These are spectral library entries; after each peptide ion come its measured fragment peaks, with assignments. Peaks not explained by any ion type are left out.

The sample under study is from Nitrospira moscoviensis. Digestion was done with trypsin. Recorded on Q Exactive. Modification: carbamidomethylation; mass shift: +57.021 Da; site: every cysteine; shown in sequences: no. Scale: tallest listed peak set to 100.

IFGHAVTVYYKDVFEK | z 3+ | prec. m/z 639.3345
1) peak 136.08 100 "imm(Y)"
2) peak 147.11 31 "y1"
3) peak 167.09 14 "int(GH-CO)"
4) peak 187.11 12 "int(DV-CO)"
5) peak 195.09 41 "int(GH)"
6) peak 201.12 15 "int(VT)"
7) peak 209.10 15 "int(HA)"
8) peak 215.10 11 "int(DV)"
9) peak 233.16 35 "a2"
10) peak 258.14 12 "y2-H2O"
11) peak 266.12 30 "int(GHA)"
12) peak 276.15 13 "y2"
13) peak 342.15 14 "int(FGH)"
14) peak 413.19 22 "int(FGHA)"
15) peak 423.22 16 "y3"
16) peak 522.29 16 "y4"
17) peak 526.27 17 "b5"
18) peak 637.32 29 "y5"
19) peak 708.38 18 "b7-H2O"
20) peak 765.42 52 "y6"
21) peak 928.48 13 "y7"
22) peak 1091.52 22 "y8"
P(correct): 99%

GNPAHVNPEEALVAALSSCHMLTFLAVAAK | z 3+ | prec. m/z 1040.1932
1) peak 218.15 52 "y2"
2) peak 269.12 34 "b3"
3) peak 289.19 88 "y3"
4) peak 306.15 31 "int(PAH)"
5) peak 356.14 37 "int(PEE)"
6) peak 388.25 38 "y4"
7) peak 427.18 28 "int(PEEA)"
8) peak 449.22 36 "a5"
9) peak 459.29 32 "y5"
10) peak 477.22 80 "b5"
11) peak 519.27 21 "int(PAHVN)"
12) peak 523.23 29 "b10^2"
13) peak 548.29 27 "a6"
14) peak 558.76 67 "b11^2"
15) peak 576.29 100 "b6"
16) peak 615.30 43 "b12^2"
17) peak 664.83 32 "b13^2"
18) peak 690.33 64 "b7"
19) peak 933.58 33 "y9"
20) peak 1064.60 22 "y10"
21) peak 1116.50 40 "b11"
22) peak 1192.07 23 "b23-NH3^2"
23) peak 1229.59 35 "b12"
24) peak 1535.76 38 "y14"
25) peak 1536.76 42 "y14 isotope"
26) peak 1719.87 24 "y16"
27) peak 1790.91 36 "y17"
P(correct): 99%

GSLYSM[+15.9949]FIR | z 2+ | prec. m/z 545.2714
1) peak 86.10 100 "imm(L/I)"
2) peak 104.05 2 "imm(M)"
3) peak 117.07 5 "a2"
4) peak 120.08 7 "imm(F)"
5) peak 127.05 2 "b2-H2O"
6) peak 136.08 30 "imm(Y)"
7) peak 145.06 5 "b2"
8) peak 175.12 13 "y1"
9) peak 240.13 18 "b3-H2O"
10) peak 258.14 4 "b3"
11) peak 288.20 3 "y2"
12) peak 435.27 6 "y3"
13) peak 518.31 4 "y4-CH4SO"
14) peak 582.30 3 "y4"
15) peak 605.34 32 "y5-CH4SO"
16) peak 669.33 17 "y5"
17) peak 768.40 28 "y6-CH4SO"
18) peak 832.40 12 "y6"
P(correct): 99%